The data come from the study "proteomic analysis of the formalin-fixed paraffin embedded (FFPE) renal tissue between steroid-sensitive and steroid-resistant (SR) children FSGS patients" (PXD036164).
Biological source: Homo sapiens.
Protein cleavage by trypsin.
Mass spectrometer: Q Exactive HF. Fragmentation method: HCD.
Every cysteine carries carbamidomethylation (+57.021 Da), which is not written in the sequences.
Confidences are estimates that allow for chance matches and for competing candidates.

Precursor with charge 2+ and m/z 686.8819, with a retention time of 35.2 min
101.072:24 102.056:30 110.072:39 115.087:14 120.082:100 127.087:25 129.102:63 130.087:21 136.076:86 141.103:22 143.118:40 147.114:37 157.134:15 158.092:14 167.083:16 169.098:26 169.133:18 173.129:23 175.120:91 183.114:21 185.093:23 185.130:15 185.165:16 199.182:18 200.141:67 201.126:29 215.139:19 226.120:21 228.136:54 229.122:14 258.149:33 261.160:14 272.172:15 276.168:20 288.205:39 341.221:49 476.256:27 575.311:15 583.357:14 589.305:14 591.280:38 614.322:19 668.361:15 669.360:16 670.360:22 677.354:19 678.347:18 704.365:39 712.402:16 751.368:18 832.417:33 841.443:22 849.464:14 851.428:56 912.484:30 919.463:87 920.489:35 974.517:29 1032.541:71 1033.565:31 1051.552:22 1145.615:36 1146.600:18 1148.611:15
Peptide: NLLLSGAQ(+0.98)LEASR
Confidence: almost certain
Backbone bonds with an ion: 7 of 12; Order not fixed by the main ion series: N1-L2, G6-A7, L9-S12
Matched peaks: 175.12 [y1], 575.31 [y5], 704.37 [y6], 832.42 [y8], 919.46 [y9], 1032.54 [y10], 1145.62 [y11], 228.14 [b2], 341.22 [b3], 158.09 [y1-NH3], 200.14 [a2], 102.06 [immonium E]